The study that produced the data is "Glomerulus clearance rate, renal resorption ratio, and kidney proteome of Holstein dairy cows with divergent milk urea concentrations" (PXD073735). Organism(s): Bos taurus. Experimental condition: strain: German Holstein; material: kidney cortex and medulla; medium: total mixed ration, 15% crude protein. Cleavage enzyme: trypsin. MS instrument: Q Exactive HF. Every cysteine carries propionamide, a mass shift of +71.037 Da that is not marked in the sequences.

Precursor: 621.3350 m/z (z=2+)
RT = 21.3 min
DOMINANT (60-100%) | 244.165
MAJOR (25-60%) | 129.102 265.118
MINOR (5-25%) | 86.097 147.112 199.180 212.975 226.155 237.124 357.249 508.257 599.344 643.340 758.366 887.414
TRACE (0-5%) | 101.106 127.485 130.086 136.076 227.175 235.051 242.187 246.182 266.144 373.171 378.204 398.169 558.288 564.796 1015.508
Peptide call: LLKEDPGNEVK
Match confidence: 90%
Elemental formula: C54H92N14O19 | Monoisotopic mass: 1240.6663 Da | Error: -8.7 ppm | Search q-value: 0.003 | Taxon: Bos taurus | Precursor neutral mass: 1240.655 Da | Residues the ladder does not order: P6-E9
Peak labels: 129.10 [y1-H2O], 643.34 [y6], 199.18 [a2], 508.26 [y9 2+], 86.10 [imm. L/I], 147.11 [y1], 887.41 [y8], 758.37 [y7], 599.34 [b5], 373.17 [int. KED], 130.09 [y1-NH3], 246.18 [y2], 1015.51 [y9], 564.80 [y10 2+], 227.18 [b2], 398.17 [int. PGNE], 101.11 [imm. K]